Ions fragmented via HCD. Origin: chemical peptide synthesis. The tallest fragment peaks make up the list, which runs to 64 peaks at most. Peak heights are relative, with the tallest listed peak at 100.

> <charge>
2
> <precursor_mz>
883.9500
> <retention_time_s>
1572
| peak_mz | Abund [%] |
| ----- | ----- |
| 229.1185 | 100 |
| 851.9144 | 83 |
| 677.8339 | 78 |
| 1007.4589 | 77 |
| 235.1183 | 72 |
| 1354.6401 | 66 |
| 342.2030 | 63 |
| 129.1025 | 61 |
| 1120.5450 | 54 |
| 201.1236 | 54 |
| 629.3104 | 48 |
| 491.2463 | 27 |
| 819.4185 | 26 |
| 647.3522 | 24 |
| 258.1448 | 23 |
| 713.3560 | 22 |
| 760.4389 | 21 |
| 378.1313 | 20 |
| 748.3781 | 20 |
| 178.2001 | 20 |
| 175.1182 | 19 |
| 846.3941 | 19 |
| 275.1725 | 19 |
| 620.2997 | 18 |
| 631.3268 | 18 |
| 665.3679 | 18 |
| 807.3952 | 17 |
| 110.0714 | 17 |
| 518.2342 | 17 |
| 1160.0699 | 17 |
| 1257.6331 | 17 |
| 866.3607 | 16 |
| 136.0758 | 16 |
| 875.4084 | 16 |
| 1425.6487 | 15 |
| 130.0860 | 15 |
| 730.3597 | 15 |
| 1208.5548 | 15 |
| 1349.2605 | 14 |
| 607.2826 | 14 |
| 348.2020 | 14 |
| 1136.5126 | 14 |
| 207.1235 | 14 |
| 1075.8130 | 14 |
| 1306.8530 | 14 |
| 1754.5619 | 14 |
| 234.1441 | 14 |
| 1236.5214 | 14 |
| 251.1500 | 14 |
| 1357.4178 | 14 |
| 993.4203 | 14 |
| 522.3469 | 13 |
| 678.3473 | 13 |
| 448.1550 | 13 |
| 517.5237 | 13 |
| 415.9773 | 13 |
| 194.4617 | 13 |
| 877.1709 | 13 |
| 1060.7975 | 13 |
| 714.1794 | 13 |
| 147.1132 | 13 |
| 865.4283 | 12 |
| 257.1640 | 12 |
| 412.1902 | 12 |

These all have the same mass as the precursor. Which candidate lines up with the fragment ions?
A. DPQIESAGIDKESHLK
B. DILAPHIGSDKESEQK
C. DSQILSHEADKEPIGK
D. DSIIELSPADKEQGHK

Select B (DILAPHIGSDKESEQK).

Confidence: 99%
Peaks accounted for:
  147.11 y1
  275.17 y2
  491.25 y4
  620.30 y5
  748.38 y6
  1007.46 y9
  1120.55 y10
  629.31 y11 2+
  1354.64 y12
  677.83 y12 2+
  713.36 y13 2+
  229.12 b2
  342.20 b3
  647.35 b6
  760.44 b7
  129.10 y1-H2O
  130.09 y1-NH3
  258.14 y2-NH3
  730.36 y6-H2O
  846.39 y7-NH3
  201.12 a2
  207.12 internal PH-CO
  235.12 internal PH
  251.15 internal HI
  348.20 internal PHI
  607.28 internal PHIGSD
  110.07 H immonium